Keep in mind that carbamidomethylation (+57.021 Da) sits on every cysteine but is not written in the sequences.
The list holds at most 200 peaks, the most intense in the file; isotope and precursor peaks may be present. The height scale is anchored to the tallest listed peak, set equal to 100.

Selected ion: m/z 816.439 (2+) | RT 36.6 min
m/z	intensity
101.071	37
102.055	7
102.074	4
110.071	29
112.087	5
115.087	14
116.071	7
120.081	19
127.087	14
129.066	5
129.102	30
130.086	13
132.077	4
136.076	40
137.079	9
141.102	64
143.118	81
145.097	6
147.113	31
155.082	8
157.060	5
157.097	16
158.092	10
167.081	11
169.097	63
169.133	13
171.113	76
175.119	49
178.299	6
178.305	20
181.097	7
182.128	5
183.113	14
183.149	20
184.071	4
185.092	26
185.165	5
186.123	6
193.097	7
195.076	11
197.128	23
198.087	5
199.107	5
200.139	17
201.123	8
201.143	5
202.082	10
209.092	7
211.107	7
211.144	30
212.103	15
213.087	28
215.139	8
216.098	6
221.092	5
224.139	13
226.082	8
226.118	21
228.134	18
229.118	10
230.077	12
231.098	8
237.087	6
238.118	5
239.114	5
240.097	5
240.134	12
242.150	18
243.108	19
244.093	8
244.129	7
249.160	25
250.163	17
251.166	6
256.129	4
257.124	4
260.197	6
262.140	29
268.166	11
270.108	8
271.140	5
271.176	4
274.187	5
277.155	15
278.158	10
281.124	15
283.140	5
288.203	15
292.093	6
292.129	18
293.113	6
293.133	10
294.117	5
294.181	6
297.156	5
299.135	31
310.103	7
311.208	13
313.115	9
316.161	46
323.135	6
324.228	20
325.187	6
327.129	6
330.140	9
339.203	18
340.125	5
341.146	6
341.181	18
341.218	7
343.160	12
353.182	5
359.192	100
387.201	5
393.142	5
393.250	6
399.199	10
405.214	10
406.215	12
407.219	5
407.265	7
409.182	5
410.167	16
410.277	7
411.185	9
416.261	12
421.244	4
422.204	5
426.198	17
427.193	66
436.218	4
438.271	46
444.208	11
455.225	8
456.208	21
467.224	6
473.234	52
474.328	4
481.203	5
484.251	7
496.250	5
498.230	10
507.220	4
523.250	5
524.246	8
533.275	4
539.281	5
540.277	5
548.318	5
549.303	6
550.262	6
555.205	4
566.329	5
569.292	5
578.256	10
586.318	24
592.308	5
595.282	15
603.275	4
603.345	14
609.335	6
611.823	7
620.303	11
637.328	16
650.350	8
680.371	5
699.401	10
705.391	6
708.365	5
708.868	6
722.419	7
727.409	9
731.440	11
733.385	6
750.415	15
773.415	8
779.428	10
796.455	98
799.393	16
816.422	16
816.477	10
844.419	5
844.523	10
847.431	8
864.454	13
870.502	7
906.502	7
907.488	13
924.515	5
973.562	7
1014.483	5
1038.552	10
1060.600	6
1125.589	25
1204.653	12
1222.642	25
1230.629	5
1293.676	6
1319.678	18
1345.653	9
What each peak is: 147.113 [y1]; 262.140 [y2]; 359.192 [y3]; 473.234 [y4]; 586.318 [y5]; 699.401 [y6]; 796.455 [y7]; 924.515 [y8]; 1038.552 [y9]; 1125.589 [y10]; 1222.642 [y11]; 611.823 [y11 2+]; 1293.676 [y12]; 171.113 [b2]; 242.150 [b3]; 339.203 [b4]; 708.365 [b8]; 129.102 [y1-H2O]; 130.086 [y1-NH3]; 244.129 [y2-H2O]; 341.181 [y3-H2O]; 455.225 [y4-H2O]; 456.208 [y4-NH3]; 569.292 [y5-NH3]; 779.428 [y7-NH3]; 906.502 [y8-H2O]; 907.488 [y8-NH3]; 224.139 [b3-H2O]; 143.118 [a2]; 311.208 [a4]; 680.371 [a8]; 238.118 [internal APS-H2O]; 240.134 [internal APA]; 256.129 [internal APS]; 281.124 [internal PSN-H2O]; 299.135 [internal PSN]; 324.228 [internal PLL]; 325.187 [internal LNP]; 327.129 [internal NPD]; 330.140 [internal SNQ]; 341.218 [internal LLN]; 353.182 [internal PAPS]; 427.193 [internal PSNQ]; 438.271 [internal PLLN]; 467.224 [internal PAPSN]; 524.246 [internal PSNQP]; 595.282 [internal PAPSNQ]; 637.328 [internal PSNQPL]; 650.350 [internal PLLNPD]; 101.071 [Q immonium]; 102.074 [Q immonium isotope]
Sequence: GLAPAPSNQPLLNPDK (prob. 99%)
PTMs: none; Formula: C72H118N20O23; Calculated mass: 1630.8679 Da; Cleavages seen: 14 of 15; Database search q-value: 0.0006; Source protein: LIM zinc-binding domain-containing protein (O3P69_003595, A0AAW0UI10); Protein positions: 361-376; Organism: Scylla paramamosain

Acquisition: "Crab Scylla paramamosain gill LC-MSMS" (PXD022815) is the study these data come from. Source organism: Scylla paramamosain. The peptides result from digestion with trypsin. Precursors were fragmented using HCD; instrument: Orbitrap Fusion Lumos.